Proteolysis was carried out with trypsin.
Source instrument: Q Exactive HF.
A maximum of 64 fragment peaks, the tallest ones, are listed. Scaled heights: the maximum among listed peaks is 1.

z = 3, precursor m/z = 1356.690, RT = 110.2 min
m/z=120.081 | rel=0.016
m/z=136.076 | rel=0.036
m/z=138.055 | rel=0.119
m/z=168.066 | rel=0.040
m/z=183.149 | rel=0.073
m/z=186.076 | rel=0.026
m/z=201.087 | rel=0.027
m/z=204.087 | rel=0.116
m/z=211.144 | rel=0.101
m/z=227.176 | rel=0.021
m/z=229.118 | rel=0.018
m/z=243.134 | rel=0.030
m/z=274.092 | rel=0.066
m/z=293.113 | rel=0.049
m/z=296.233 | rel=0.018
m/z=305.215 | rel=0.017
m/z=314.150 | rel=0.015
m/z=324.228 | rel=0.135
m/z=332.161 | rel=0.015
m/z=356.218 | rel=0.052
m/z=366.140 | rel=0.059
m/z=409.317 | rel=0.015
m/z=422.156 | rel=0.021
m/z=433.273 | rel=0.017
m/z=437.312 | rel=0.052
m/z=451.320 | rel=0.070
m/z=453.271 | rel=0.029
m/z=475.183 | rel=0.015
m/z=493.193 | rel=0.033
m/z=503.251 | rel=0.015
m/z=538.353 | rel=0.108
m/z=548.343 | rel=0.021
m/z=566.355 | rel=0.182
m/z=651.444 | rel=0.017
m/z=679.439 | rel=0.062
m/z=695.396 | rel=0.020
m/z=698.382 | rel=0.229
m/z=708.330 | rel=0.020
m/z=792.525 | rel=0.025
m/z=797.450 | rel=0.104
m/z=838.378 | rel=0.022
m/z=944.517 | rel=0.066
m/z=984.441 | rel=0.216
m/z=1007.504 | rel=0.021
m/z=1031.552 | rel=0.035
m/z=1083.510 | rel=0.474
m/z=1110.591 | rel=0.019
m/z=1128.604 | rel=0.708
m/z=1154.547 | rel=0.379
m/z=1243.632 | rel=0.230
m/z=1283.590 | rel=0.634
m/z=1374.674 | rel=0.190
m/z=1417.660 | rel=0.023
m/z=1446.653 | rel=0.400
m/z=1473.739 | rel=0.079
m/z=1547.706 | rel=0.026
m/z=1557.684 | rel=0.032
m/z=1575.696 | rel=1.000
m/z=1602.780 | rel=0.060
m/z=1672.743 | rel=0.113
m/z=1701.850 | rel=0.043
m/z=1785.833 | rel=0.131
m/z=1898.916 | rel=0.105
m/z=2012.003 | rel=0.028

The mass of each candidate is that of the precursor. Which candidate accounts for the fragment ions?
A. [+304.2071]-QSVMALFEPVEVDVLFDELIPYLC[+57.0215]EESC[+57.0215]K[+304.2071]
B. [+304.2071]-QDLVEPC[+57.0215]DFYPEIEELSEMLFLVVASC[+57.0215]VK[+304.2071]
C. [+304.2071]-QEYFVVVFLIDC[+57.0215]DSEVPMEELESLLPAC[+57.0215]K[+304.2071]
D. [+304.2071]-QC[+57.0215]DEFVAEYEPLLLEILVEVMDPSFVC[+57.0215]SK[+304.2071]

Answer: D, [+304.2071]-QC[+57.0215]DEFVAEYEPLLLEILVEVMDPSFVC[+57.0215]SK[+304.2071].

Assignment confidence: 99%
Fragment assignments: imm. F at 120.081 | imm. Y at 136.076 | PL-CO internal at 183.149 | AE internal at 201.087 | PL internal at 211.144 | LL internal at 227.176 | VE internal at 229.118 | LE internal at 243.134 | EY internal at 293.113 | tag ion at 305.215 | PSF-H2O internal at 314.150 | PLL internal at 324.228 | PSF internal at 332.161 | LLE internal at 356.218 | EYE internal at 422.156 | b1+ at 433.273 | PLLL internal at 437.312 | y1+ at 451.320 | EPLL internal at 453.271 | EVMD internal at 475.183 | AEYE internal at 493.193 | YEPL internal at 503.251 | y2+ at 538.353 | PLLLE internal at 566.355 | PLLLEI internal at 679.439 | y3+ at 698.382 | b3+ at 708.330 | y4+ at 797.450 | y5+ at 944.517 | b5+ at 984.441 | y6+ at 1031.552 | b6+ at 1083.510 | y7-H2O+ at 1110.591 | y7+ at 1128.604 | b7+ at 1154.547 | y8+ at 1243.632 | b8+ at 1283.590 | y9+ at 1374.674 | b9+ at 1446.653 | y10+ at 1473.739 | a10+ at 1547.706 | b10-H2O+ at 1557.684 | b10+ at 1575.696 | y11+ at 1602.780 | b11+ at 1672.743 | y12+ at 1701.850 | b12+ at 1785.833 | b13+ at 1898.916 | b14+ at 2012.003